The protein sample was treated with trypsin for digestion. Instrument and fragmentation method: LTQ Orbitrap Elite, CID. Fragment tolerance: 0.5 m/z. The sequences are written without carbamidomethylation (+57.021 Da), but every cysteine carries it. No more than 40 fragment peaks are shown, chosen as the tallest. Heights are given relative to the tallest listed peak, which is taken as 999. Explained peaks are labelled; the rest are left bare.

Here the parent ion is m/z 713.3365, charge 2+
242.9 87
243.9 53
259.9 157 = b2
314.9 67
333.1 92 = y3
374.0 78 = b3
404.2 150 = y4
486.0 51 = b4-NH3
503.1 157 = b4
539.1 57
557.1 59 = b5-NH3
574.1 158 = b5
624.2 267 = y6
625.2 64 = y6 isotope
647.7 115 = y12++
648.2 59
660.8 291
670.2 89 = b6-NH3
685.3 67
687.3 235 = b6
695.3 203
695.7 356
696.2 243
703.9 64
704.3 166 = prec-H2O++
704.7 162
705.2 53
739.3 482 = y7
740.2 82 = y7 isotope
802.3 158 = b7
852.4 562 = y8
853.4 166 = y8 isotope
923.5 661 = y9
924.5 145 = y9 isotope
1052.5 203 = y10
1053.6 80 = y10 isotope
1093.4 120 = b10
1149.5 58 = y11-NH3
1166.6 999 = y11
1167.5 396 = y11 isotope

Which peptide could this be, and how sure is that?
MQNEALDGYASVK
How sure: 0.99

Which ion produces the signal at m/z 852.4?
The signal at m/z 852.4 corresponds to y8, namely the last 8 residues (LDGYASVK), charge 1+.

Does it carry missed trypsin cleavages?
It has none.